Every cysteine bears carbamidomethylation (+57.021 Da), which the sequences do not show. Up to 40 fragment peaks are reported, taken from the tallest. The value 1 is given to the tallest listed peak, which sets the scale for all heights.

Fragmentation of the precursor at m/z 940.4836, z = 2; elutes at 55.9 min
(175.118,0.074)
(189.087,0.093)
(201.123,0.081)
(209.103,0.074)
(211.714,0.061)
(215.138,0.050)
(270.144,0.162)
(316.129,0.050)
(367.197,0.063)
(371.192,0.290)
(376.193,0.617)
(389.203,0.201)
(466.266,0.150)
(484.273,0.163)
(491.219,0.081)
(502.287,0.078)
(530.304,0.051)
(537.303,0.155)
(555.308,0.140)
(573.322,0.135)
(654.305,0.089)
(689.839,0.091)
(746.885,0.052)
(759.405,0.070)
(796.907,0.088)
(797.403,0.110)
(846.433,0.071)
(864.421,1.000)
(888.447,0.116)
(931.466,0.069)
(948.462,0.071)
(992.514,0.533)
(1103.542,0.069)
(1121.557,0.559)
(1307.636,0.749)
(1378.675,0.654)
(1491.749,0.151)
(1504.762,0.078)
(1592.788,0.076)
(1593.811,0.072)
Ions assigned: y1 at 175.118; y4 at 376.193; y5 at 491.219; y8 at 864.421; y9 at 992.514; y10 at 1121.557; y11 at 1307.636; y12 at 1378.675; y12 2+ at 689.839; y13 at 1491.749; y14 at 1592.788; y14 2+ at 796.907; y15 2+ at 846.433; b2 at 189.087; b4 at 389.203; b5 at 502.287; b6 at 573.322; b7 at 759.405; b8 at 888.447; b13 at 1504.762; y10-H2O at 1103.542; b3-H2O at 270.144; b4-H2O at 371.192; b5-H2O at 484.273; b6-H2O at 555.308; precursor-H2O 2+ at 931.466; TV internal at 201.123; TL internal at 215.138; WE internal at 316.129; y14 2+ M+1 at 797.403
Putative peptide: STVTLAWEKPLYDGGSR, 99%
PTMs: none
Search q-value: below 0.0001
Source protein: Titin (Ttn, A2ASS6)
Position in protein: 31438-31454
Order taken from the database: S1-T2, P10-Y12, G14-S16

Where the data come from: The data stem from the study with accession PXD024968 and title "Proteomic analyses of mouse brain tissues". organism=Mus musculus. The proteins had been digested by trypsin. Run on Q Exactive HF, fragmented with HCD.